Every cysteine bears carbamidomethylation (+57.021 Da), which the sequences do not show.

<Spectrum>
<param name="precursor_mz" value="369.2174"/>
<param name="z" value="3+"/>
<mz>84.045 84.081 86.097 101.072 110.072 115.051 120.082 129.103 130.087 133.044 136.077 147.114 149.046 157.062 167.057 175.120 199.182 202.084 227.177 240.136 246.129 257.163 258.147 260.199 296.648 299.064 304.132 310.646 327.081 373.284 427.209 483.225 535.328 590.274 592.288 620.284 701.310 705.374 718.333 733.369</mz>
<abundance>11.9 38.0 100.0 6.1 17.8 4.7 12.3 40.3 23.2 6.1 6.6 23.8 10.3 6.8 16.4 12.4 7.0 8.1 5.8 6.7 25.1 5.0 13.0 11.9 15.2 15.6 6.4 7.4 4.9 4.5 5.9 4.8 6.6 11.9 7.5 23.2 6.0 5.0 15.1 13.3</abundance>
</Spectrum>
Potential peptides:
* (+42.01)-SLTFELLLK - good, 90%
Modifications: acetylation on the N-terminus; Formula: C53H88N10O15; Calculated monoisotopic mass: 1104.6431 Da; Precursor mass error: -11.5 ppm; Explained intensity: 46%; Cleavages seen: 3 of 8; Observed mass: 1104.630 Da
Fragment assignments:
* 86.097 = Imm-L/I
* 129.103 = y1-H2O
* 84.081 = Imm-K-NH3
* 147.114 = y1
* 130.087 = y1-NH3
* 120.082 = Imm-F
* 84.045 = Imm-E-H2O
* 260.199 = y2
* 373.284 = y3

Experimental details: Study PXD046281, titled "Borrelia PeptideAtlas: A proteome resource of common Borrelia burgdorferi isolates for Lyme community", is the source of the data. The sample derives from Borreliella burgdorferi. Conditions of this sample: run type: fraction series; strain: B31-5A4; extract: total proteome, high pH reversed-phase fractionation; fraction: fraction 2.